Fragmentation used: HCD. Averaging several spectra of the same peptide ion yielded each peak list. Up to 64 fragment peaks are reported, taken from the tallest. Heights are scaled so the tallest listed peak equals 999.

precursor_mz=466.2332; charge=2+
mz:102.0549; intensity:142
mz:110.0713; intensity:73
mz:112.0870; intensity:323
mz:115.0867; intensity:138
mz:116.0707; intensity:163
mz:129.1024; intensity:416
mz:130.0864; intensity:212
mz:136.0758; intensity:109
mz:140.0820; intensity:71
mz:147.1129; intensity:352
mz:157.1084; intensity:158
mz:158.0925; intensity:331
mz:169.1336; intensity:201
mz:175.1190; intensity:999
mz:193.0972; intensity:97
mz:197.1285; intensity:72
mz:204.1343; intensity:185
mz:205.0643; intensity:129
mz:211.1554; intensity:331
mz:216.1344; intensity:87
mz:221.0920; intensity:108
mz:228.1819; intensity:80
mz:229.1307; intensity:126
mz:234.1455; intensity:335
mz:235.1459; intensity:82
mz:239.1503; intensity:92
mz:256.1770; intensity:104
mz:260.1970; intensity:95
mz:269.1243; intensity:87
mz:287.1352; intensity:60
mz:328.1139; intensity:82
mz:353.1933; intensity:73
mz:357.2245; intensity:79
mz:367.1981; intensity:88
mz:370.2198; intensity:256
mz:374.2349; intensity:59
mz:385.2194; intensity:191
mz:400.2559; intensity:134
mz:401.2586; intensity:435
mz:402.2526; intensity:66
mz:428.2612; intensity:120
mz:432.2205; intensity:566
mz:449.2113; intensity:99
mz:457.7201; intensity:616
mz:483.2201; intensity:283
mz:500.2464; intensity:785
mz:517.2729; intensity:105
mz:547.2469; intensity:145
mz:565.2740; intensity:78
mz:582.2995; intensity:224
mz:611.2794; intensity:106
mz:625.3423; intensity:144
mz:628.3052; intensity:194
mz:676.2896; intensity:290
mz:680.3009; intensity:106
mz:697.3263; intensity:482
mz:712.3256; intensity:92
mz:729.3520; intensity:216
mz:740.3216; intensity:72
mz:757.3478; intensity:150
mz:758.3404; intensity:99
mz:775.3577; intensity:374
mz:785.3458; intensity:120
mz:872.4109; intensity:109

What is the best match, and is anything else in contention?
RVEDQER
Reliability: confident, 99%

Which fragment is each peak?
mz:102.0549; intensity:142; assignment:Imm-E
mz:110.0713; intensity:73; assignment:n/a
mz:112.0870; intensity:323; assignment:Imm-R-NH3
mz:115.0867; intensity:138; assignment:n/a
mz:116.0707; intensity:163; assignment:n/a
mz:129.1024; intensity:416; assignment:n/a
mz:130.0864; intensity:212; assignment:n/a
mz:136.0758; intensity:109; assignment:n/a
mz:140.0820; intensity:71; assignment:n/a
mz:147.1129; intensity:352; assignment:n/a
mz:157.1084; intensity:158; assignment:y1-H2O
mz:158.0925; intensity:331; assignment:y1-NH3
mz:169.1336; intensity:201; assignment:n/a
mz:175.1190; intensity:999; assignment:y1
mz:193.0972; intensity:97; assignment:n/a
mz:197.1285; intensity:72; assignment:n/a
mz:204.1343; intensity:185; assignment:n/a
mz:205.0643; intensity:129; assignment:n/a
mz:211.1554; intensity:331; assignment:n/a
mz:216.1344; intensity:87; assignment:n/a
mz:221.0920; intensity:108; assignment:n/a
mz:228.1819; intensity:80; assignment:a2
mz:229.1307; intensity:126; assignment:n/a
mz:234.1455; intensity:335; assignment:n/a
mz:235.1459; intensity:82; assignment:n/a
mz:239.1503; intensity:92; assignment:b2-NH3
mz:256.1770; intensity:104; assignment:b2
mz:260.1970; intensity:95; assignment:n/a
mz:269.1243; intensity:87; assignment:n/a
mz:287.1352; intensity:60; assignment:y2-NH3
mz:328.1139; intensity:82; assignment:n/a
mz:353.1933; intensity:73; assignment:n/a
mz:357.2245; intensity:79; assignment:a3
mz:367.1981; intensity:88; assignment:n/a
mz:370.2198; intensity:256; assignment:n/a
mz:374.2349; intensity:59; assignment:n/a
mz:385.2194; intensity:191; assignment:b3
mz:400.2559; intensity:134; assignment:n/a
mz:401.2586; intensity:435; assignment:n/a
mz:402.2526; intensity:66; assignment:n/a
mz:428.2612; intensity:120; assignment:n/a
mz:432.2205; intensity:566; assignment:y3
mz:449.2113; intensity:99; assignment:n/a
mz:457.7201; intensity:616; assignment:precursor-NH3(2+)
mz:483.2201; intensity:283; assignment:b4-NH3
mz:500.2464; intensity:785; assignment:b4
mz:517.2729; intensity:105; assignment:n/a
mz:547.2469; intensity:145; assignment:y4
mz:565.2740; intensity:78; assignment:n/a
mz:582.2995; intensity:224; assignment:n/a
mz:611.2794; intensity:106; assignment:b5-NH3
mz:625.3423; intensity:144; assignment:n/a
mz:628.3052; intensity:194; assignment:b5
mz:676.2896; intensity:290; assignment:y5
mz:680.3009; intensity:106; assignment:n/a
mz:697.3263; intensity:482; assignment:n/a
mz:712.3256; intensity:92; assignment:n/a
mz:729.3520; intensity:216; assignment:a6
mz:740.3216; intensity:72; assignment:b6-NH3
mz:757.3478; intensity:150; assignment:b6
mz:758.3404; intensity:99; assignment:b6 M+1
mz:775.3577; intensity:374; assignment:y6
mz:785.3458; intensity:120; assignment:n/a
mz:872.4109; intensity:109; assignment:n/a

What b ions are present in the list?
b2, b3, b4, b5 and b6.

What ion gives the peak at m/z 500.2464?
The signal at m/z 500.2464 corresponds to b4, namely the first 4 residues (RVED), charge 1+.

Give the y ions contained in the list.
y1, y3, y4, y5 and y6.

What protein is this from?
Asparagine synthetase B [glutamine-hydrolyzing] (asnB, P22106), residues 254 to 260.